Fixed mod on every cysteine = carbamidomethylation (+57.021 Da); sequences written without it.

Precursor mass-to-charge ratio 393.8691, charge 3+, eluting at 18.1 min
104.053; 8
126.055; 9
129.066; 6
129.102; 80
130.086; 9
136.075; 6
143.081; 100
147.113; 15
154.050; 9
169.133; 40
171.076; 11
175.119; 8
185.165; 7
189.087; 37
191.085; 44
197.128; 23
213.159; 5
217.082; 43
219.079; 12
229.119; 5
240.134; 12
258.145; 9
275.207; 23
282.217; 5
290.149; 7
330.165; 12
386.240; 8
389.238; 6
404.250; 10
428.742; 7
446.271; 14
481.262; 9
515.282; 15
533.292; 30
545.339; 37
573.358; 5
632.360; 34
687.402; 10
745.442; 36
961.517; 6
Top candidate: SMSELVEEKK
Est. probability: 99%
Mods: none | Mass error: +0.2 ppm | Backbone bonds with an ion: 7 of 9 | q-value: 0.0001 | Species: Homo sapiens | Precursor neutral mass: 1178.585 Da | Order taken from the database: S1-M2, S3-E4
Assigned peaks: immonium M = 104.053; y1-H2O = 129.102; y1-NH3 = 130.086; y1 = 147.113; a2 = 191.085; b2 = 219.079; y4-H2O 2+ = 258.145; y2 = 275.207; internal-SEL = 330.165; y3-H2O = 386.240; y3 = 404.250; y7-H2O 2+ = 428.742; y8 2+ = 481.262; y4-H2O = 515.282; y4 = 533.292; y5 = 632.360; y6 = 745.442; y8 = 961.517

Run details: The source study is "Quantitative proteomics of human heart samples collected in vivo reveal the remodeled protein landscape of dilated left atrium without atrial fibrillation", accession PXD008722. Sample species: Homo sapiens. Sample details: material: right atrium biopsy; clinical group: mitral valve regurgitation; fraction: 12. The protease here was trypsin. Instrument: Q Exactive, HCD.